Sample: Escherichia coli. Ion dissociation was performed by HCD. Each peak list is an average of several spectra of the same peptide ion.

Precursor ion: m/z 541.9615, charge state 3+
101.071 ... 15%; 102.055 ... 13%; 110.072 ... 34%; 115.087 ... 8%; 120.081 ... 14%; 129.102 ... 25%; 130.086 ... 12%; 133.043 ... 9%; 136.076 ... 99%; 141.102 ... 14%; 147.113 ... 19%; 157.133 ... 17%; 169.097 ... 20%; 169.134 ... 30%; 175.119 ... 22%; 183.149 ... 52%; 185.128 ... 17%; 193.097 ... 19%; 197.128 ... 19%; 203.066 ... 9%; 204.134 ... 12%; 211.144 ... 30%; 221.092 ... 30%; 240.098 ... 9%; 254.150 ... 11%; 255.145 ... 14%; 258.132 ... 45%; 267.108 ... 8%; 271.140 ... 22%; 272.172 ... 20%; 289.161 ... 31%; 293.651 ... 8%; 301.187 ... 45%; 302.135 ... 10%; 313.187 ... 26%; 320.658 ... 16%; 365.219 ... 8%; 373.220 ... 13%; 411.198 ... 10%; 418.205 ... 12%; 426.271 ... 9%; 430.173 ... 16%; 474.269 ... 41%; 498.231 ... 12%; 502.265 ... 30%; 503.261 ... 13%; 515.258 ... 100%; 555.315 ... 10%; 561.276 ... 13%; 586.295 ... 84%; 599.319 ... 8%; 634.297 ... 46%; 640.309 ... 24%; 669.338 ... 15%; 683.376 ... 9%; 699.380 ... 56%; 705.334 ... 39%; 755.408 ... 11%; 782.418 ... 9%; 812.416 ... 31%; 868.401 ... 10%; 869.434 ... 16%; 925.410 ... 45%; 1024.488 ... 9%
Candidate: LAQIEQELIAPENR (almost certain)
PTMs: none; Elemental formula: C70H118N20O24; Monoisotopic mass: 1622.8628 Da; Share of listed intensity explained: 34%; Bonds covered: 12 of 13; Protein: D-tagatose-1,6-bisphosphate aldolase subunit GatZ (gatZ, P0C8J8); Organism: Escherichia coli; Order not fixed by the main ion series: L1-A2
Peak labels:
175.119  y(1)
289.161  y(2)
418.205  y(3)
515.258  y(4)
258.132  y(4)++
586.295  y(5)
293.651  y(5)++
699.380  y(6)
185.128  b(2)
313.187  b(3)
426.271  b(4)
555.315  b(5)
683.376  b(6)
812.416  b(7)
498.231  y(4)-NH3
157.133  a(2)
101.071  imm(Q)
102.055  imm(E)